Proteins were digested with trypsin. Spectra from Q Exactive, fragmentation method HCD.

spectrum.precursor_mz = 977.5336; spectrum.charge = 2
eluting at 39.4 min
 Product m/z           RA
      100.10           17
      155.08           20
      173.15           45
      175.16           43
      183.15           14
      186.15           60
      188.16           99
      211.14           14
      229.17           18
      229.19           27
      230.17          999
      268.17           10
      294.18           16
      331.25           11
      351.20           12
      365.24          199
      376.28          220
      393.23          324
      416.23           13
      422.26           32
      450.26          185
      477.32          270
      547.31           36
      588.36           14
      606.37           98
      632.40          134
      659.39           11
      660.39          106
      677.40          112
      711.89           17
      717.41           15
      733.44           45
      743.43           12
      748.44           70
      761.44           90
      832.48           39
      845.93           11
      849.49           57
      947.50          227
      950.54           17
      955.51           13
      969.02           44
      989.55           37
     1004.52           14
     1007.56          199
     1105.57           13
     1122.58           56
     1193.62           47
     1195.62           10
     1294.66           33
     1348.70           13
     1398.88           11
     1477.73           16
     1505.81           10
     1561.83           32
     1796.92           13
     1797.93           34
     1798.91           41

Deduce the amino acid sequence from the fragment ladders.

The 2+ precursor ion, m/z 977.5336, has neutral mass 1953.053 Da.

y ions in order from the C-terminus, measured from water plus a proton (19.018):
y1 376.28: +357.26 = K(+229.16)
y2 477.32: +101.04 = T
y3 606.37: +129.05 = E
y4 677.40: +71.03 = A
y5 748.44: +71.04 = A
y6 849.49: +101.05 = T
y7 950.54: +101.05 = T
y8 1007.56: +57.02 = G
y9 1122.58: +115.02 = D
y10 1193.62: +71.04 = A
y11 1294.66: +101.04 = T
y? 1561.83: +267.17 = an unresolved gap
Between the last y ion and the whole peptide (MH+): 392.23 = Y with the terminal +229.16

From a start of one proton (1.007), the b ions read from the N-terminal end:
b1 393.23: +392.22 = Y with the terminal +229.16
b2 450.26: +57.03 = G
b3 547.31: +97.05 = P
b4 660.39: +113.08 = L/I
b5 761.44: +101.05 = T
b6 832.48: +71.04 = A
b7 947.50: +115.02 = D
b8 1004.52: +57.02 = G
b9 1105.57: +101.05 = T
b? 1348.70: +243.13 = a mass that would fit R + S
b? 1477.73: +129.03 = E
MH+ less water exceeds the last b ion by 458.32, corresponding to a mass that would fit K(+229.16) + T

Answer: the peptide is (+229.16)-YGPLTADGTTAAETK(+229.16), with calculated mass 1953.046 Da. Telling L from I takes more than these masses.

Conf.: 0.99
Ion assignments: y1 (376.28); y2 (477.32); y3 (606.37); y4 (677.40); y5 (748.44); y6 (849.49); y7 (950.54); y8 (1007.56); y9 (1122.58); y10 (1193.62); y11 (1294.66); y14 (1561.83); b1 (393.23); b2 (450.26); b3 (547.31); b4 (660.39); b5 (761.44); b6 (832.48); b7 (947.50); b8 (1004.52); b9 (1105.57); b12 (1348.70); b13 (1477.73); y3-H2O (588.36); y4-H2O (659.39); y8-H2O (989.55); b5-H2O (743.43); a1 (365.24); a2 (422.26); a4 (632.40); a5 (733.44); precursor-NH3^2+ (969.02); GP internal (155.08); PL-CO internal (183.15); PL internal (211.14); GPL internal (268.17); tag ion (230.17)